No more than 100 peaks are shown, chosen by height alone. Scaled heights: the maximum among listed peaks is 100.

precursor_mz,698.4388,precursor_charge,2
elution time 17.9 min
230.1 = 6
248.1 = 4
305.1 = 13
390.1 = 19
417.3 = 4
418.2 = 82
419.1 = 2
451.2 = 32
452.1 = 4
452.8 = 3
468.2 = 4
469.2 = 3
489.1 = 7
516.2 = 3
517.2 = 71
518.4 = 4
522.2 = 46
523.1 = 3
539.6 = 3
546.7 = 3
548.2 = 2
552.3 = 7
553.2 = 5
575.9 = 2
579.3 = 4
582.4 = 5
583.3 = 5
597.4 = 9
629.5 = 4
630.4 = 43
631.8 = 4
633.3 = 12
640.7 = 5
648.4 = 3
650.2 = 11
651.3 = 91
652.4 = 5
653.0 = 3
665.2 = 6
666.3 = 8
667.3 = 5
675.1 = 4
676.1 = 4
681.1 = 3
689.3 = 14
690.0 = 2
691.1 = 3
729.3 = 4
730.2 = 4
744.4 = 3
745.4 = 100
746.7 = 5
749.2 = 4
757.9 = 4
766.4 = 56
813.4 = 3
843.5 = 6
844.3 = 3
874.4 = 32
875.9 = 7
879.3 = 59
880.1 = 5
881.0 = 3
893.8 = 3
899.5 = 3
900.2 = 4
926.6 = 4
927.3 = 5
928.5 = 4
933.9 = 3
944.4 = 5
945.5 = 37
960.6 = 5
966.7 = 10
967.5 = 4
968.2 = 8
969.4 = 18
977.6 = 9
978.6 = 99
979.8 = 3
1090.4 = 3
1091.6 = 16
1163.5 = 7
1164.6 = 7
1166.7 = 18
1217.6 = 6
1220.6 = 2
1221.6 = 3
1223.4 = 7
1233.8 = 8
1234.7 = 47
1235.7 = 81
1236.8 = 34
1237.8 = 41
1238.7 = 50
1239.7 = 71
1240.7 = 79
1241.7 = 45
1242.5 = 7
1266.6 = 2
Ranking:
- (+304.21)-LVIDEAK(+304.21), probability 99%
Modifications: an iTRAQ 8-plex tag on the N-terminus and an iTRAQ 8-plex tag on K7 | Molecular formula: C49[13C]14H110N14[15N]2O18 | Monoisotopic mass: 1394.8594 Da | Organism: Saccharomyces cerevisiae | Observed mass: 1394.863 Da
Peak identities:
745.4: b4
978.6: y6
651.3: y3
418.2: b1
517.2: b2
879.3: y5
766.4: y4
522.2: y2
630.4: b3
945.5: b6
451.2: y1
874.4: b5
390.1: a1
689.3: parent-H2O^2
633.3: y3-H2O
652.4: y3 M+1
452.1: y1 M+1
523.1: y2 M+1
419.1: b1 M+1

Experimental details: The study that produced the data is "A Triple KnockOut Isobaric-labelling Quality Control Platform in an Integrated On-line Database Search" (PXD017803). This sample is of Saccharomyces cerevisiae origin. Peptides were produced with trypsin as the protease. Note that fragmentation was by CID. The fragment scans are low resolution (about ±0.5 m/z).